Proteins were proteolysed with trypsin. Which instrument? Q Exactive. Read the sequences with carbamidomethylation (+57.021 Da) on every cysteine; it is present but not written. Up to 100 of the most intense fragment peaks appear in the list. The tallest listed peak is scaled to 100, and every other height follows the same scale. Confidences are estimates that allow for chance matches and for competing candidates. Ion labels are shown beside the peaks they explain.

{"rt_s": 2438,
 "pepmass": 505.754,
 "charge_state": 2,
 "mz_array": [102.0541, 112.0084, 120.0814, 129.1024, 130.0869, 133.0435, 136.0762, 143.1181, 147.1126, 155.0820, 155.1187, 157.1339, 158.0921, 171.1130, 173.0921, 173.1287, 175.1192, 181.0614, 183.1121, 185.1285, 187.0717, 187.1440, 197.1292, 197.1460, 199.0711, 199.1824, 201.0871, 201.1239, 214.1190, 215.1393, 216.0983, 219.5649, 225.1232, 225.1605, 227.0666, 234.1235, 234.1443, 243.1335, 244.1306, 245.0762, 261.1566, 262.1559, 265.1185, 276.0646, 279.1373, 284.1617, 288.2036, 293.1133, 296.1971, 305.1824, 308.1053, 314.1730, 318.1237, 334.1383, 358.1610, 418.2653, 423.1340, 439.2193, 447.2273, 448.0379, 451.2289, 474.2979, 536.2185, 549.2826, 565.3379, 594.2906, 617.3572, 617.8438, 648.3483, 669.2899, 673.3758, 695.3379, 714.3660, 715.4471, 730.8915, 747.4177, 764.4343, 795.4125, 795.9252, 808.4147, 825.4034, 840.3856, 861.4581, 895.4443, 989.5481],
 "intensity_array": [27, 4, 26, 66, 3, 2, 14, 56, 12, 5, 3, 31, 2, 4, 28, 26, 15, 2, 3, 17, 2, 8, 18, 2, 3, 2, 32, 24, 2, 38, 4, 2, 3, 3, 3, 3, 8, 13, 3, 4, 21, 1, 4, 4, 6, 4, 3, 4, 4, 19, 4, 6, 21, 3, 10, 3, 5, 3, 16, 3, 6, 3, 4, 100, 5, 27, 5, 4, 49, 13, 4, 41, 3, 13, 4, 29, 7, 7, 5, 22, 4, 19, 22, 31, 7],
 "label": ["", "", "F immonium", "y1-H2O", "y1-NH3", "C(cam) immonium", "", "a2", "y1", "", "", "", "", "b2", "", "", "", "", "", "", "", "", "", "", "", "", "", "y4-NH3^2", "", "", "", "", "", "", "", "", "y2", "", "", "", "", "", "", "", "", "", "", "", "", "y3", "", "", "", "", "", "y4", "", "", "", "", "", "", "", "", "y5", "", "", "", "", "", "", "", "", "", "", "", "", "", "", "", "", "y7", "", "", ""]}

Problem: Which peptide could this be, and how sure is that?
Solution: GLDCFIASK
Confidence: 99%
Likely co-fragmented peptide: IAEIEDLKDKNVVTICR (4+), giving 175.1192 = y1, 185.1285 = b2, 314.1730 = b3, 549.2826 = y4, 648.3483 = y5, 747.4177 = y6, 861.4581 = y7, 989.5481 = y8